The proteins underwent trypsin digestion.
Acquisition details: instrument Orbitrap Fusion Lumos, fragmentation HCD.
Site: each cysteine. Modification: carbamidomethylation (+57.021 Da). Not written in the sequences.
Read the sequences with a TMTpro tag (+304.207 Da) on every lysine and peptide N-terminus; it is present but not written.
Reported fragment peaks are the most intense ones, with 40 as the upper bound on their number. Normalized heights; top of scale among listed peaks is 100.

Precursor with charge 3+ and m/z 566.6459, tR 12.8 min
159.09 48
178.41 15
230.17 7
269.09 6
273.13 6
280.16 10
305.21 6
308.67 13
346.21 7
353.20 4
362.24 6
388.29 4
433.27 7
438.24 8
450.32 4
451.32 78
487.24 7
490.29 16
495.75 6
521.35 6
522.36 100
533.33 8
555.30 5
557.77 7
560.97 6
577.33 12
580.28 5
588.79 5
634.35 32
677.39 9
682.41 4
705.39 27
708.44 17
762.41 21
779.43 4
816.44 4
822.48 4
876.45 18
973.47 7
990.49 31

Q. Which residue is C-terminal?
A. K, that is, lysine.

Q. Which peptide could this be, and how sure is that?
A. GQSGAGNNWAK
Chance of being right: 0.99
Close rivals: -

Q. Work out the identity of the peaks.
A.
ion	m/z
Imm-W	159.09
tag ion	305.21
y3-NH3++	346.21
b1	362.24
y1	451.32
b2	490.29
y2	522.36
parent-NH3+++	560.97
b3	577.33
b4	634.35
a5	677.39
b5	705.39
y3	708.44
b6	762.41
y4	822.48
b7	876.45
b8-NH3	973.47
b8	990.49

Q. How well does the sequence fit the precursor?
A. Against the calculated m/z of 566.6453, the error is +1.0 ppm.

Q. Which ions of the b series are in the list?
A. b1, b2, b3, b4, b5, b6, b7 and b8.

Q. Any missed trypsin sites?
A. There are none.

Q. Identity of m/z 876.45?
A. m/z 876.45 is due to b7, that is, the first 7 residues (GQSGAGN), charge 1+.